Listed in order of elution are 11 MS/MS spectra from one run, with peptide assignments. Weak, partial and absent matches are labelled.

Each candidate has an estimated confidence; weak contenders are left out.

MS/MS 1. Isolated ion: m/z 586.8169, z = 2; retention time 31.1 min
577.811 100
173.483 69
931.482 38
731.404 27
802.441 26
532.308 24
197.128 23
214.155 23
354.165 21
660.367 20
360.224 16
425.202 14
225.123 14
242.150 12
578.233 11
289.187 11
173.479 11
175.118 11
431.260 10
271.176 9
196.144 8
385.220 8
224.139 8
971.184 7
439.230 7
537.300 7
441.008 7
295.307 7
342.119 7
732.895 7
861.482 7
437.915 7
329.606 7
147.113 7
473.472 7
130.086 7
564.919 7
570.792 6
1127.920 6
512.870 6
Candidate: QLEAAQTAAAAK (0.99)
PTMs: none
Calculated mass: 1171.6197 Da
Intensity explained: 61%
Organism: Chlamydomonas reinhardtii
Residues the ladder does not order: Q1-L2
Peak annotations: 130.09 y1-NH3, 147.11 y1, 214.16 a2, 224.14 b2-H2O, 225.12 b2-NH3, 242.15 b2, 271.18 y3-H2O, 289.19 y3, 354.17 b3-NH3, 360.22 y4, 425.20 b4-NH3, 431.26 y5, 532.31 y6, 577.81 precursor-H2O++, 660.37 y7, 731.40 y8, 802.44 y9, 931.48 y10

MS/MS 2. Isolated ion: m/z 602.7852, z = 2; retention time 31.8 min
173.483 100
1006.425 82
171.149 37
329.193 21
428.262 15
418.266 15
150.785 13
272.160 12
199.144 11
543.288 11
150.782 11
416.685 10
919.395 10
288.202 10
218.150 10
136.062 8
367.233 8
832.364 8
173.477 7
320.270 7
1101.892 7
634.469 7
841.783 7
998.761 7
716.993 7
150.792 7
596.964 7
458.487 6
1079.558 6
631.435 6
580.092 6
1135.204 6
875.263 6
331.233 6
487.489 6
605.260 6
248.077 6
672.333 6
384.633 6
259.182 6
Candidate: VVSSC(+57.02)EDVPGR (0.99)
PTMs: carbamidomethylation on C5
Calculated mass: 1203.5554 Da
Intensity explained: 40%
Organism: Chlamydomonas reinhardtii
Residues the ladder does not order: P9-R11
Peak annotations: 171.15 a2, 199.14 b2, 329.19 y3, 416.69 y7++, 428.26 y4, 543.29 y5, 672.33 y6, 832.36 y7, 919.40 y8, 1006.43 y9

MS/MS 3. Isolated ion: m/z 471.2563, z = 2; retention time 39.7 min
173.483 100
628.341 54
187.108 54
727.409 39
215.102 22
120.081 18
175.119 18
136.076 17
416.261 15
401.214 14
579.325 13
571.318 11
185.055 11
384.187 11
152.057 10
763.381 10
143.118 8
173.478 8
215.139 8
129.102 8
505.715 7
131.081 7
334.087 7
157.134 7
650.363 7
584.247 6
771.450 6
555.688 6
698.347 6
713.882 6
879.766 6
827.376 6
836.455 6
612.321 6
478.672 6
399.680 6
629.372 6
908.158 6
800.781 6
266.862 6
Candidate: DVVGVAPER (0.99)
PTMs: none
Calculated mass: 940.4978 Da
Intensity explained: 39%
Organism: Chlamydomonas reinhardtii
Residues the ladder does not order: D1-V2, V5-A6, P7-E8
Peak annotations: 175.12 y1, 187.11 a2, 215.10 b2, 384.19 y3-NH3, 401.21 y3, 571.32 y5, 628.34 y6, 727.41 y7

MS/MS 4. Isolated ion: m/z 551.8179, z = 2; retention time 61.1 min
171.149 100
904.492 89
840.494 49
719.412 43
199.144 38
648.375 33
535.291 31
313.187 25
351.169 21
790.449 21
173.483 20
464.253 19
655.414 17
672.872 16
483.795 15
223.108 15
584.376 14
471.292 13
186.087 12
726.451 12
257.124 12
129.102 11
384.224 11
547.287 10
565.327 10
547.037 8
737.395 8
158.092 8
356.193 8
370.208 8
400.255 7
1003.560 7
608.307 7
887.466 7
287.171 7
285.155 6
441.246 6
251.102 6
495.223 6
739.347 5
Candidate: VVNAALALGM(+15.99)K (0.99)
PTMs: oxidation on M10
Calculated mass: 1101.6216 Da
Intensity explained: 83%
Residues the ladder does not order: G9-K11
Peak annotations: 129.10 y1-H2O, 158.09 NA-CO internal, 171.15 a2, 186.09 NA internal, 199.14 b2, 257.12 NAA internal, 285.16 VNA internal, 287.17 y3-CH4SO, 313.19 b3, 351.17 y3, 356.19 VNAA internal, 370.21 NAAL internal, 384.22 b4, 400.26 y4-CH4SO, 464.25 y4, 471.29 y5-CH4SO, 535.29 y5, 584.38 y6-CH4SO, 648.38 y6, 655.41 y7-CH4SO, 719.41 y7, 726.45 y8-CH4SO, 790.45 y8, 840.49 y9-CH4SO, 887.47 y9-NH3, 904.49 y9, 1003.56 y10

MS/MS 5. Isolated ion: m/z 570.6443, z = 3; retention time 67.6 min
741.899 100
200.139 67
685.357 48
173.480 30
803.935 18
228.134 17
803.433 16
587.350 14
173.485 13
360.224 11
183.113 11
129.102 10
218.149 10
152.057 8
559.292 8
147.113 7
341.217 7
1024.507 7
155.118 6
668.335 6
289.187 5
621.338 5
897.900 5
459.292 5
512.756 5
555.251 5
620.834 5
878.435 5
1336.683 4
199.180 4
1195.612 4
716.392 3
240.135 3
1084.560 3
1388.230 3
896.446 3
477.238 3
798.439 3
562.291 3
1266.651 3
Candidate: NLIERPGDVEGAVAAAK (0.99)
PTMs: none
Calculated mass: 1708.9108 Da
Intensity explained: 67%
Organism: Chlamydomonas reinhardtii
Residues the ladder does not order: P6-V9, G11-A12
Peak annotations: 129.10 y1-H2O, 147.11 y1, 200.14 a2, 218.15 y2, 228.13 b2, 289.19 y3, 341.22 b3, 360.22 y4, 459.29 y5, 562.29 b10++, 587.35 y7, 620.83 y13++, 621.34 y13++ iso1, 685.36 y14++, 716.39 y8, 741.90 y15++, 798.44 y16++, 878.44 b8-NH3, 1084.56 y12

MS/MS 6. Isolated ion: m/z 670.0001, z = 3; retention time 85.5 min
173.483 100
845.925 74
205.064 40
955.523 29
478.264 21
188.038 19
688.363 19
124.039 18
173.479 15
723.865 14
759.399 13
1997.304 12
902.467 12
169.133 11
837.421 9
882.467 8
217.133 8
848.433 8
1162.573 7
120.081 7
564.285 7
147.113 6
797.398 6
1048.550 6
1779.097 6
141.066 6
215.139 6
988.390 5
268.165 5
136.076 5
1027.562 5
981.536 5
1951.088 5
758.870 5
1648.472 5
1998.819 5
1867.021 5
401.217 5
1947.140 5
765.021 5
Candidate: GM(+15.99)IPFGVQHGTFLTTEEK (0.90)
PTMs: oxidation on M2
Calculated mass: 2006.9772 Da
Intensity explained: 33%
Organism: Chlamydomonas reinhardtii
Residues the ladder does not order: G1-M2, G6-Q8, H9-E17
Peak annotations: 120.08 immonium F, 141.07 b2-CH4SO, 147.11 y1, 205.06 b2, 401.22 PFGV internal, 564.29 y15+++, 723.87 y13++, 797.40 y14++, 845.93 y15++, 902.47 y16++, 1162.57 y10
Probable co-eluting peptide: AELQLAGGAAVAPVAGGVEAAGK, 3+, precursor 669.70. Ions: 688.36 y8, 759.40 y9, 882.47 b10, 955.52 y11, 981.54 b11

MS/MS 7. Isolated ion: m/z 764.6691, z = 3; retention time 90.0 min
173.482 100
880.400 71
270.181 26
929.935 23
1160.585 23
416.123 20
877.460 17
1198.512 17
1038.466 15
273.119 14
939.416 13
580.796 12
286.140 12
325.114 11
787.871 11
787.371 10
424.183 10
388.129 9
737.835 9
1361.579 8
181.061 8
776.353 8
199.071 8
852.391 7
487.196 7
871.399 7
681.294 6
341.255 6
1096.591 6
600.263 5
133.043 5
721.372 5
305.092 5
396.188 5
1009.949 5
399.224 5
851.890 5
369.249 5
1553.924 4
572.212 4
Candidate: ESGC(+57.02)VGEVLYC(+57.02)VYQDDRDK (0.99)
PTMs: carbamidomethylation on C4 and carbamidomethylation on C11
Calculated mass: 2290.9834 Da
Intensity explained: 47%
Organism: Chlamydomonas reinhardtii
Residues the ladder does not order: E1-G3, C11-V12, Q14-K19
Peak annotations: 133.04 immonium C(cam), 199.07 b2-H2O, 286.14 VGE internal, 305.09 SGC(+57.02) internal, 399.22 GEVL internal, 416.12 b4-H2O, 572.21 b6-H2O, 681.29 y10++, 737.84 y11++, 776.35 y6, 787.37 y12++, 787.87 y12++ iso1, 851.89 y13++, 852.39 y13++ iso1, 871.40 y14-H2O++, 880.40 y14++, 929.94 y15++, 939.42 y7, 1009.95 y16++, 1198.51 y9, 1361.58 y10

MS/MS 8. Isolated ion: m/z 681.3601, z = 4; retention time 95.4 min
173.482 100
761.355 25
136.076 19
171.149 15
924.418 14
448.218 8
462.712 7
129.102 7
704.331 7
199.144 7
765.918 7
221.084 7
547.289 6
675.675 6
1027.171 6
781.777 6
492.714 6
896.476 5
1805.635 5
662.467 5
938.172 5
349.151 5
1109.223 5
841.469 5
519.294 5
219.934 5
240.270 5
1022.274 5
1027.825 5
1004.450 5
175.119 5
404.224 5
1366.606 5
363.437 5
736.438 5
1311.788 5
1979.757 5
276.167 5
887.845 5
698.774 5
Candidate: VVSNFVSQALTNKPITVYGDGQQTR (0.90)
PTMs: none
Calculated mass: 2721.4086 Da
Intensity explained: 38%
Organism: Chlamydomonas reinhardtii
Residues the ladder does not order: S3-F5, V6-V17, D20-Q22
Peak annotations: 136.08 immonium Y, 171.15 a2, 175.12 y1, 199.14 b2, 276.17 y2, 349.15 SNF internal, 404.22 y3, 448.22 VSNF internal, 462.71 y8++, 519.29 a5, 547.29 b5, 704.33 y6, 761.36 y7, 841.47 b16-H2O++, 924.42 y8

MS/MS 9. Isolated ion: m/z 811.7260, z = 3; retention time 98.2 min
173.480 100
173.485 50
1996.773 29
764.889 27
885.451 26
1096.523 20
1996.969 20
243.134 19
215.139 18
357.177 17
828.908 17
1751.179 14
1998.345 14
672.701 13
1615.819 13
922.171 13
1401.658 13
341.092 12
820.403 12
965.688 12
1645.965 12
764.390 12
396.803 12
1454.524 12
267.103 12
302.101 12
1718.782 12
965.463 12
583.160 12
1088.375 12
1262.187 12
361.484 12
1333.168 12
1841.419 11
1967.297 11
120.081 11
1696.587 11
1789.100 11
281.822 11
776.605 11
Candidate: LENFC(+57.02)IEPTSFTVKEESQFK (0.90)
PTMs: carbamidomethylation on C5
Calculated mass: 2432.1570 Da
Intensity explained: 21%
Residues the ladder does not order: L1-E2, P8-K20
Peak annotations: 120.08 immonium F, 215.14 a2, 243.13 b2, 357.18 b3, 764.39 y13++, 820.40 y14-NH3++, 828.91 y14++, 885.45 y15++, 965.46 y16++

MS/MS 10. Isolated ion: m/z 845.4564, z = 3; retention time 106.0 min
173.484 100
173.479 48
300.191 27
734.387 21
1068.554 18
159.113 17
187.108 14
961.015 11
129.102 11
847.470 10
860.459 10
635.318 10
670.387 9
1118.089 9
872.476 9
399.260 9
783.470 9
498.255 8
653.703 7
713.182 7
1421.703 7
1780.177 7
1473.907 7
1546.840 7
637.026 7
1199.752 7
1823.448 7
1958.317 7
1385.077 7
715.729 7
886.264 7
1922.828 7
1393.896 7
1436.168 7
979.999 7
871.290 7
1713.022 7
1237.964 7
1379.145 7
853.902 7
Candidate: SVLVSESLGLKPYENAIVAAM(+15.99)AAGK (0.90)
PTMs: oxidation on M21
Calculated mass: 2533.3462 Da
Intensity explained: 37%
Organism: Chlamydomonas reinhardtii
Residues the ladder does not order: S1-V2, S5-L8, L10-K11, P12-A16, A19-K25
Peak annotations: 129.10 y1-H2O, 159.11 a2, 187.11 b2, 300.19 b3, 399.26 b4, 635.32 y7, 670.39 y8-CH4SO, 734.39 y8, 783.47 y9-CH4SO, 847.47 y9, 860.46 y17++, 872.48 b9, 1068.55 y21++, 1118.09 y22++, 1421.70 y14

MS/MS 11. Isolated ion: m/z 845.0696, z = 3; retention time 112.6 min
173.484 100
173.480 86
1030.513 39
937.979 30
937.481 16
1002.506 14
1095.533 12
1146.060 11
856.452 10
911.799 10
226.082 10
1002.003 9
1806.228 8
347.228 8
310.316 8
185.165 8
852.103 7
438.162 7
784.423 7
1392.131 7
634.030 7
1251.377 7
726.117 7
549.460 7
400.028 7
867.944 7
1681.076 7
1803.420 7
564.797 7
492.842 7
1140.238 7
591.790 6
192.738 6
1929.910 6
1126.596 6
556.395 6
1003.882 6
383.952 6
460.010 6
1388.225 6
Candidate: ENTEGEYSGLEHEVVEGVVESLK (0.60)
Peak annotations: 226.08 b2-H2O, 347.23 y3, 937.48 y17++, 937.98 y17++ iso1, 1002.00 y18++, 1002.51 y18++ iso1, 1030.51 y19++

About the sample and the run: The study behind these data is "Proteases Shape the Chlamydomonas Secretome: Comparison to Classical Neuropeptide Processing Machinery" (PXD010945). The sample derives from Chlamydomonas reinhardtii. Experimental condition: material: soluble secretome of mating gametes; extract: SDS-PAGE gel slice, tryptic digest. The enzyme used for digestion was trypsin. Data were collected with HCD fragmentation on Orbitrap Fusion.